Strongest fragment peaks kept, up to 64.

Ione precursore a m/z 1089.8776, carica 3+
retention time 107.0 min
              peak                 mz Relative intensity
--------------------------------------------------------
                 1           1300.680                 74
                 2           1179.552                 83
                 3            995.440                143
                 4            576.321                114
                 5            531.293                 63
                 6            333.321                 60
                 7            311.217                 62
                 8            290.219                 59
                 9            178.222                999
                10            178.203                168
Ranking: {"GYK[GG]IPVIENLGATLDQFDAIDFSDNEIR": "60%"}
Precursor neutral mass: 3266.611 Da
Fragment ions:
531.293  y4
576.321  b4
995.440  y8
1179.552  y10

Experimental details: This sample is of Homo sapiens origin. The study maps ubiquitylation sites in the ubiquitin ligase mysterin by ubiquitin remnant (K-ε-GG) profiling. HEK293T cells transiently expressed FLAG-tagged wild-type mysterin or its RING finger, RZ finger, ATPase, or combined mutants, or an empty mock control, each in duplicate. Experimental condition: strain: HEK293T; material: cells; genotype: mysterin RING finger and RZ finger mutant (H4014N/H4509A) overexpression; extract: K-ε-GG ubiquitin remnant peptide enrichment. Protease for the digest: trypsin. The peptide ions were fragmented by HCD; the mass spectrometer was Orbitrap Fusion Lumos.